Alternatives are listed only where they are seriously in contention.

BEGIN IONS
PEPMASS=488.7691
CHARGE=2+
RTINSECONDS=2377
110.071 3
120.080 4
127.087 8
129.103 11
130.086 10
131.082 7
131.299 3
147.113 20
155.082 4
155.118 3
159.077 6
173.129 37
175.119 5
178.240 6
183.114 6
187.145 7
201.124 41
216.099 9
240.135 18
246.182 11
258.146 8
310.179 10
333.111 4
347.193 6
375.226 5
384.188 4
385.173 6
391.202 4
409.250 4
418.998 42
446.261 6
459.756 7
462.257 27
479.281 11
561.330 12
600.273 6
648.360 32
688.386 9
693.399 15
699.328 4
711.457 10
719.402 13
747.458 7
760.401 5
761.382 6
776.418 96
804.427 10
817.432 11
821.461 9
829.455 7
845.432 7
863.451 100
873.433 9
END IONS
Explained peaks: 129.103 y1-H2O | 130.086 y1-NH3 | 131.082 int. AS-CO | 147.113 y1 | 159.077 int. AS | 173.129 a2 | 183.114 b2-H2O | 201.124 b2 | 216.099 int. SGA | 240.135 b3-H2O | 246.182 y2 | 258.146 b3 | 375.226 y3 | 462.257 y4 | 561.330 y5 | 648.360 y6 | 719.402 y7 | 776.418 y8 | 845.432 y9-H2O | 863.451 y9
Possible identities: {"LSGASVSEVK": "almost certain"}
Elemental formula: C41H73N11O16
Calculated mass: 975.5237 Da
Bonds covered: 9 of 9
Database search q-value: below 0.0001

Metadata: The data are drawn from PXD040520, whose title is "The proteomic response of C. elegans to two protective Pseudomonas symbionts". The biological source of the sample is Caenorhabditis elegans. Recorded for this sample: material: whole body; genotype: wild type; treatment: Escherichia coli OP50 (control); time: 12 h post L4 (young adult); medium: peptone-free medium plates. Proteolysis was carried out with trypsin. Fragmentation was carried out by HCD, with Orbitrap Fusion Lumos as the instrument.